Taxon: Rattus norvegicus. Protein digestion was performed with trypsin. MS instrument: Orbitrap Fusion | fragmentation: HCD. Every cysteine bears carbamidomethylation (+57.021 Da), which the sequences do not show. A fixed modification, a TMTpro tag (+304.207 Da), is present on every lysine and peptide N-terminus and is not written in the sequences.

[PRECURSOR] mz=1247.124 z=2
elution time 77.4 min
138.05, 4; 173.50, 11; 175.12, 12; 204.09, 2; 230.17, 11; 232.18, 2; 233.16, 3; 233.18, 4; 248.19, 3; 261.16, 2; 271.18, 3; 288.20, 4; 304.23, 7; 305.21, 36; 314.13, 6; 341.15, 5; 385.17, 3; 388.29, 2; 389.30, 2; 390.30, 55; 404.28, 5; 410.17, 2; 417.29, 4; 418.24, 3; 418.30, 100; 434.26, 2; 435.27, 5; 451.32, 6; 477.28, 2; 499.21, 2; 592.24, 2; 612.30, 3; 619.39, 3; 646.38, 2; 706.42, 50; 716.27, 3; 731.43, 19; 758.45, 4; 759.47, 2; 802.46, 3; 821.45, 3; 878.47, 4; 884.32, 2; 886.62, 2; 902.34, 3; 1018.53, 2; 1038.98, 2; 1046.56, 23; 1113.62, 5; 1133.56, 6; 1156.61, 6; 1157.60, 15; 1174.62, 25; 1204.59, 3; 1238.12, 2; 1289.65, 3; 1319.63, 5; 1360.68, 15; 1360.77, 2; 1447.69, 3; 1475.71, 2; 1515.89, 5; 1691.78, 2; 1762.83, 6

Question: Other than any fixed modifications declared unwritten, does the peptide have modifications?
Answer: No, nothing to report.

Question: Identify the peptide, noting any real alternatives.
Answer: LPTDASEDADQPAGDSAIFLR
Estimated probability: 99%

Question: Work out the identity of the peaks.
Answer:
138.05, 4 none; 173.50, 11 none; 175.12, 12 y(1); 204.09, 2 none; 230.17, 11 none; 232.18, 2 none; 233.16, 3 int(IF-28); 233.18, 4 none; 248.19, 3 none; 261.16, 2 int(IF); 271.18, 3 y(2)-17; 288.20, 4 y(2); 304.23, 7 none; 305.21, 36 tag ion; 314.13, 6 int(PTD); 341.15, 5 int(DQP); 385.17, 3 int(PTDA); 388.29, 2 none; 389.30, 2 none; 390.30, 55 a(1); 404.28, 5 none; 410.17, 2 none; 417.29, 4 none; 418.24, 3 y(3)-17; 418.30, 100 b(1); 434.26, 2 none; 435.27, 5 y(3); 451.32, 6 none; 477.28, 2 none; 499.21, 2 int(PAGDSA); 592.24, 2 none; 612.30, 3 none; 619.39, 3 y(5); 646.38, 2 none; 706.42, 50 y(6); 716.27, 3 none; 731.43, 19 b(4); 758.45, 4 none; 759.47, 2 none; 802.46, 3 b(5); 821.45, 3 y(7); 878.47, 4 y(8); 884.32, 2 none; 886.62, 2 none; 902.34, 3 none; 1018.53, 2 b(7); 1038.98, 2 none; 1046.56, 23 y(10); 1113.62, 5 none; 1133.56, 6 b(8); 1156.61, 6 y(11)-18; 1157.60, 15 y(11)-17; 1174.62, 25 y(11); 1204.59, 3 b(9); 1238.12, 2 p-18(2+); 1289.65, 3 y(12); 1319.63, 5 b(10); 1360.68, 15 y(13); 1360.77, 2 none; 1447.69, 3 b(11); 1475.71, 2 y(14); 1515.89, 5 none; 1691.78, 2 y(16); 1762.83, 6 y(17)

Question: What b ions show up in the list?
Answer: b1, b4, b5, b7, b8, b9, b10 and b11.